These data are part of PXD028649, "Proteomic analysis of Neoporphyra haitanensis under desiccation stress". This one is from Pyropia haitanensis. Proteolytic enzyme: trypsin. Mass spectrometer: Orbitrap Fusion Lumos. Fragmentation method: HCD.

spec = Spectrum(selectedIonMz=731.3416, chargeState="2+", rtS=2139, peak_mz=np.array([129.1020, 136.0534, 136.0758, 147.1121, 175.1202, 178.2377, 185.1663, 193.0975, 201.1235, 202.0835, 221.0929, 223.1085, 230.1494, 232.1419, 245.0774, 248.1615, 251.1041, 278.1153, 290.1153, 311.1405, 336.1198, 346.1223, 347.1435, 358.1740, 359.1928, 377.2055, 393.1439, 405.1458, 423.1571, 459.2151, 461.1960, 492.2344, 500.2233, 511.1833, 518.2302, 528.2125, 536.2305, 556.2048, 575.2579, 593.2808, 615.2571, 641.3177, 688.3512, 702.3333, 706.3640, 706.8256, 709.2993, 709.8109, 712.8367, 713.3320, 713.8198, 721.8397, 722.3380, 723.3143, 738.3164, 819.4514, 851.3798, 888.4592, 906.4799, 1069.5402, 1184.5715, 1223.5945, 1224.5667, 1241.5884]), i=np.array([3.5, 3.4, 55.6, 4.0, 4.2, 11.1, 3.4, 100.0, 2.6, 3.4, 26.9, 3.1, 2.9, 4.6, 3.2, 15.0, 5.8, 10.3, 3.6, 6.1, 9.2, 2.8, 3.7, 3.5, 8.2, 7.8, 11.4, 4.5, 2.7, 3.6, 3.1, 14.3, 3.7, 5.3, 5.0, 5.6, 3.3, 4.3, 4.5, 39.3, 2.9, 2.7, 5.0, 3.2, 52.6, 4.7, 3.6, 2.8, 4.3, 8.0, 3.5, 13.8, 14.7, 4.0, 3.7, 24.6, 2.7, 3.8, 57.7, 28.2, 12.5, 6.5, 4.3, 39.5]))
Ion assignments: y1 at 147.11 | y2 at 248.16 | y3 at 377.21 | y4 at 492.23 | y5 at 593.28 | y6 at 706.36 | y7 at 819.45 | y8 at 906.48 | y9 at 1069.54 | y10 at 1184.57 | y11 at 1241.59 | b2 at 221.09 | b3 at 278.12 | b4 at 393.14 | b5 at 556.20 | y1-H2O at 129.10 | y2-H2O at 230.15 | y3-H2O at 359.19 | y6-H2O at 688.35 | y8-H2O at 888.46 | y11-H2O at 1223.59 | y11-NH3 at 1224.57 | b7-H2O at 738.32 | a2 at 193.10 | a5 at 528.21 | p-H2O 2+ at 722.34 | internal SI at 201.12 | internal YS-CO at 223.11 | internal DE at 245.08 | internal YS at 251.10 | internal YGD at 336.12 | Imm-Y at 136.08
Best match: GYGDYSILTDETK
Match confidence: very strong, 99%
Modifications: none
Mass error: +1.1 ppm
Backbone bonds with an ion: 11 of 12
Protein match: Uncharacterized protein (I4F81_000395, A0ACC3BJ52)
Location: 41-53
Precursor neutral mass: 1460.669 Da